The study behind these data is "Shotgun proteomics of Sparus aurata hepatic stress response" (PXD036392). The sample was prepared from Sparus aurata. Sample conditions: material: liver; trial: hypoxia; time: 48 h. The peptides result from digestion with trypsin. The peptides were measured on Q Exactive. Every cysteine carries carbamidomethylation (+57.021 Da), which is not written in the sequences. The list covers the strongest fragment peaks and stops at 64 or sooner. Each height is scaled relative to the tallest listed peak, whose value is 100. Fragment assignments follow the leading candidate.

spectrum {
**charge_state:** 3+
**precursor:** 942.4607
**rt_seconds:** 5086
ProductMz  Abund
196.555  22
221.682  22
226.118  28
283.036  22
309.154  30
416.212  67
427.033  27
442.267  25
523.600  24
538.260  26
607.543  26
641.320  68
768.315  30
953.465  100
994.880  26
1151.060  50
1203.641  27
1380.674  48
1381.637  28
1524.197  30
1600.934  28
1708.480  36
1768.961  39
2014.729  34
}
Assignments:
  416.212 y4
  442.267 int LSQL
  538.260 int PGSAPQ
  641.320 y6
  953.465 y10
  1380.674 y14
Proposed sequence: VTELSQLTANQEMPQTTPGSAPQPGDK
Confidence in the match: toss-up
Other contenders: none close